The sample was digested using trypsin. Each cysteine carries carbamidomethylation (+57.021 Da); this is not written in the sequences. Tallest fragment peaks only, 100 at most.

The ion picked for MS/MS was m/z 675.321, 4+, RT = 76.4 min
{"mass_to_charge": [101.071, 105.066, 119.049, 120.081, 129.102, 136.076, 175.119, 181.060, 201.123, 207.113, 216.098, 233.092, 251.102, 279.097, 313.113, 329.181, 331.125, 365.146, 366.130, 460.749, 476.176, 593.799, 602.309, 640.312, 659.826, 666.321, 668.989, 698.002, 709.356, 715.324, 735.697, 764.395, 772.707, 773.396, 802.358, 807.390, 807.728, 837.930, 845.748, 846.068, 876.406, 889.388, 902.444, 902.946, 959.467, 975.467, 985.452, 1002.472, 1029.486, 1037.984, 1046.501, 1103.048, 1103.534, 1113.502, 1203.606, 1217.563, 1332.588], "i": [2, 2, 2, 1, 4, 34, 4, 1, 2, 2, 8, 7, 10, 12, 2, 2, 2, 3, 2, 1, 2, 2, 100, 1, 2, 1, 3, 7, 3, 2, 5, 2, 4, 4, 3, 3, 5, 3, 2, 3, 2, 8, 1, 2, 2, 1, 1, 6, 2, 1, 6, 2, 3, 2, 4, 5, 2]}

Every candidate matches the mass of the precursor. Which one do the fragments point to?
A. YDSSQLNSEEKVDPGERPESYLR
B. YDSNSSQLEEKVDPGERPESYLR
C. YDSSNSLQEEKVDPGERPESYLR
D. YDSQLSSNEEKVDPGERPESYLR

Answer: D

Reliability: 99%
Annotation:
Q immonium: 101.07
Y immonium: 136.08
y1: 175.12
internal-LS: 201.12
internal-SQ: 216.10
a2: 251.10
b2: 279.10
internal-DSQ-H2O: 313.11
internal-SQL: 329.18
internal-DSQ: 331.13
b3: 366.13
y7++: 460.75
b4-H2O: 476.18
y10-NH3++: 593.80
y10++: 602.31
y11++: 659.83
internal-PGERPE: 666.32
y17+++: 668.99
y18+++: 698.00
y12++: 709.36
y19+++: 735.70
y6: 764.40
y13++: 773.40
y21+++: 807.39
y21+++ 13C: 807.73
y14++: 837.93
y22+++: 845.75
y15++: 902.44
y15++ 13C: 902.95
y16++: 959.47
y18-NH3++: 1037.98
y18++: 1046.50
y19++: 1103.05
y10: 1203.61